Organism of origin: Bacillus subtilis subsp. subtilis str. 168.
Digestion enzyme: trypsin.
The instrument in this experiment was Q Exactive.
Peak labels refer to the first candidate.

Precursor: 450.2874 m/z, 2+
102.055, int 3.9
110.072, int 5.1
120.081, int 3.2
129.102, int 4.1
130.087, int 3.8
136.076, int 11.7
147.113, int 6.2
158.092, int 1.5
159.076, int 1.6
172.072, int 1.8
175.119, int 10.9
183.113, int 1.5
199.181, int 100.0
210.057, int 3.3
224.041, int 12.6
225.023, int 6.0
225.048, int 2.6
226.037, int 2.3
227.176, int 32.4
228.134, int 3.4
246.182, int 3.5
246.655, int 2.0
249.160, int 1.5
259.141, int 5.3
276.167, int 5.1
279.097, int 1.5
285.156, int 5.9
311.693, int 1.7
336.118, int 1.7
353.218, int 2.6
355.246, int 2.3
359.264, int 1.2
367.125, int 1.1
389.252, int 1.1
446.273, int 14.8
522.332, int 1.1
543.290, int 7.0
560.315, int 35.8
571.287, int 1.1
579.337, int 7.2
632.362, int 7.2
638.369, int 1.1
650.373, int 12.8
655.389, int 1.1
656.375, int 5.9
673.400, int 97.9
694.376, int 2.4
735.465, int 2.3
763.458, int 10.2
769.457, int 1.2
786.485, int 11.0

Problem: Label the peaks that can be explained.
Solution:
175.119,y1+ +R
276.167,y2+ +T
389.252,y3+ +I
446.273,y4+ +G
560.315,y5+ +N
673.400,y6+ +L
786.485,y7+ +I
227.176,b2+ +LI
158.092,y1-NH3+
259.141,y2-NH3+
543.290,y5-NH3+
655.389,y6-H2O+
656.375,y6-NH3+
769.457,y7-NH3+
199.181,a2+
172.072,internal NG
228.134,internal LN
285.156,internal LNG

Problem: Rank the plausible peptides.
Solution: LILNGITR
ID confidence: firm
Runners-up: none in contention

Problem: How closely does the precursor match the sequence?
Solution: The calculated value is m/z 450.2873, and the resulting error is +0.3 ppm.

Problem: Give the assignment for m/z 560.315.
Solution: m/z 560.315 represents y5+, namely the last 5 residues (NGITR), charge 1+.

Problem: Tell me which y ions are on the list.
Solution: y1, y2, y3, y4, y5, y6 and y7.